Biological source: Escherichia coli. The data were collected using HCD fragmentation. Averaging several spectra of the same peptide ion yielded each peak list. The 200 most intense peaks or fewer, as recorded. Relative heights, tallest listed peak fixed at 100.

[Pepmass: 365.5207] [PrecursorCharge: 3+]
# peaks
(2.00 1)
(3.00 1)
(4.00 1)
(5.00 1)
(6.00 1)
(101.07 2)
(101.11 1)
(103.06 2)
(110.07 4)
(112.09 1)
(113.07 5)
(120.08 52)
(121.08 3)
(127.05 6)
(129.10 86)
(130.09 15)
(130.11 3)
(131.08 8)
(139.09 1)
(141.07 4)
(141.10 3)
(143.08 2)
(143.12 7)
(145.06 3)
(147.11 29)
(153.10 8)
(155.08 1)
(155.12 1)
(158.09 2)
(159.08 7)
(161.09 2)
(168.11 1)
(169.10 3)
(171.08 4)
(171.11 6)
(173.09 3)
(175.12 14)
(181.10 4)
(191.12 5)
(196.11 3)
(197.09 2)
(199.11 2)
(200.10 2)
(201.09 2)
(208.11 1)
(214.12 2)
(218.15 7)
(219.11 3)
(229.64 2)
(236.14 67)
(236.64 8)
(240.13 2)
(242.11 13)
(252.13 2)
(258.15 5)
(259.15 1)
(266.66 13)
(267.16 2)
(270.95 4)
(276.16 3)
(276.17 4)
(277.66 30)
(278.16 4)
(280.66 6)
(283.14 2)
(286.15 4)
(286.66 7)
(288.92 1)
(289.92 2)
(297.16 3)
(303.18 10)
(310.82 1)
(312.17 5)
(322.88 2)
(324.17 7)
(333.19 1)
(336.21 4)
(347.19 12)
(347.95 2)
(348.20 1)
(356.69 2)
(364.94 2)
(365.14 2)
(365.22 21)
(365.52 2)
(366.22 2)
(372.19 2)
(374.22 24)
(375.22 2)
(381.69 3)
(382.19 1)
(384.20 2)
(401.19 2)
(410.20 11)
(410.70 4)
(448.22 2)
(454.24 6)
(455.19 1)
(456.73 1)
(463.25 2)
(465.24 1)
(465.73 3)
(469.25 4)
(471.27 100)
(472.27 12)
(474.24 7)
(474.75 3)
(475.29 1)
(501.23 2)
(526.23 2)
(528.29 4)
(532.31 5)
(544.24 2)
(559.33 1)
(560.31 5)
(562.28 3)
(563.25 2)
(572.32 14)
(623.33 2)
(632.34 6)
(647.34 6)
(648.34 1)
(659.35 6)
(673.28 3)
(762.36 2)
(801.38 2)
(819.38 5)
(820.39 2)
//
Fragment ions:
101.11: immonium K
120.08: immonium F
121.08: immonium F M+1
129.10: y1-18
130.09: y1-17
130.11: y1-18 M+1
147.11: y1
158.09: b3-18^2
229.64: y4-17^2
258.15: y2-18
259.15: b2-17
266.66: y5^2
267.16: y5^2 M+1
276.16: y2
276.17: b2
324.17: y6^2
333.19: b3
347.19: y3
348.20: y3 M+1
365.52: parent^3
372.19: internal-DGKA
381.69: y7^2
382.19: y7^2 M+1
448.22: b4
465.24: y9-18^2
474.24: y9^2
474.75: y9^2 M+1
475.29: y4
532.31: y5
563.25: b5
647.34: y6
648.34: y6 M+1
762.36: y7
Ranked matches: {"FKGDDGKAEK": "99%"}
Modifications: none; Theoretical neutral mass: 1093.5404 Da; Share of listed intensity explained: 33%; Protein's organism: Escherichia coli; Stretches of unproven order: none